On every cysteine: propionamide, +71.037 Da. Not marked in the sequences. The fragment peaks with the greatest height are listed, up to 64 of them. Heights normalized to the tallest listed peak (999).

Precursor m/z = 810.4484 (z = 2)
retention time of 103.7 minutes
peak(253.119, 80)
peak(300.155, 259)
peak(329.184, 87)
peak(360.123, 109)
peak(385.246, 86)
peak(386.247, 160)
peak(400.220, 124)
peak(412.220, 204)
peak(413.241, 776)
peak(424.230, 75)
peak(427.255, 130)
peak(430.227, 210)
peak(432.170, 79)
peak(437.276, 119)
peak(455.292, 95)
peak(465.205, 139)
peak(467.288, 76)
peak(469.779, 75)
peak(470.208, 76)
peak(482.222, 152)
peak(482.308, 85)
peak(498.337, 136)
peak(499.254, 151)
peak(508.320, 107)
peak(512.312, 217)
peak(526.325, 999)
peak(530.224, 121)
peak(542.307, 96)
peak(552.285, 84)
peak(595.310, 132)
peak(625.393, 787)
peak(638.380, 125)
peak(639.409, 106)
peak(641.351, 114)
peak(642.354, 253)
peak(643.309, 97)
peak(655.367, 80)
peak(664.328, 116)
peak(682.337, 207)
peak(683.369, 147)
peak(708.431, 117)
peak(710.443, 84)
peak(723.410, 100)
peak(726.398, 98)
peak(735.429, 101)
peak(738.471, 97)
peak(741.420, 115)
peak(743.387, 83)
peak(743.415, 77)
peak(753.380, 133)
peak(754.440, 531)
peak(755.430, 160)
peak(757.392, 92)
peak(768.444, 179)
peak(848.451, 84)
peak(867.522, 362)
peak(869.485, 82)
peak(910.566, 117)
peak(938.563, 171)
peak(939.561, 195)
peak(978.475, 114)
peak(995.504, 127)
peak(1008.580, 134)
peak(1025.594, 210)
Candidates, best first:
1. AVELLVELASLQTSF, very high
Modifications: none
Monoisotopic mass: 1618.8818 Da
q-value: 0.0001
Termini: one end was not made by the enzyme
Assignments:
peak(253.119, 80) y2
peak(300.155, 259) b3
peak(329.184, 87) int. SLQ
peak(360.123, 109) unknown
peak(385.246, 86) a4
peak(386.247, 160) unknown
peak(400.220, 124) int. ASLQ
peak(412.220, 204) unknown
peak(413.241, 776) b4
peak(424.230, 75) unknown
peak(427.255, 130) unknown
peak(430.227, 210) unknown
peak(432.170, 79) unknown
peak(437.276, 119) unknown
peak(455.292, 95) unknown
peak(465.205, 139) y4-17
peak(467.288, 76) unknown
peak(469.779, 75) unknown
peak(470.208, 76) unknown
peak(482.222, 152) y4
peak(482.308, 85) unknown
peak(498.337, 136) unknown
peak(499.254, 151) unknown
peak(508.320, 107) b5-18
peak(512.312, 217) unknown
peak(526.325, 999) b5
peak(530.224, 121) unknown
peak(542.307, 96) unknown
peak(552.285, 84) unknown
peak(595.310, 132) y5
peak(625.393, 787) b6
peak(638.380, 125) unknown
peak(639.409, 106) unknown
peak(641.351, 114) unknown
peak(642.354, 253) unknown
peak(643.309, 97) unknown
peak(655.367, 80) unknown
peak(664.328, 116) y6-18
peak(682.337, 207) y6
peak(683.369, 147) unknown
peak(708.431, 117) unknown
peak(710.443, 84) unknown
peak(723.410, 100) unknown
peak(726.398, 98) unknown
peak(735.429, 101) unknown
peak(738.471, 97) unknown
peak(741.420, 115) unknown
peak(743.387, 83) unknown
peak(743.415, 77) unknown
peak(753.380, 133) y7
peak(754.440, 531) b7
peak(755.430, 160) unknown
peak(757.392, 92) unknown
peak(768.444, 179) unknown
peak(848.451, 84) y8-18
peak(867.522, 362) b8
peak(869.485, 82) unknown
peak(910.566, 117) a9
peak(938.563, 171) b9
peak(939.561, 195) b9 isotope
peak(978.475, 114) y9-17
peak(995.504, 127) y9
peak(1008.580, 134) unknown
peak(1025.594, 210) b10

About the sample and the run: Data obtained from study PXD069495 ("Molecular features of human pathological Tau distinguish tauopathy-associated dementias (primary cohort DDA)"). Taxon: Homo sapiens. The protease here was trypsin. The measurements were made on timsTOF Pro.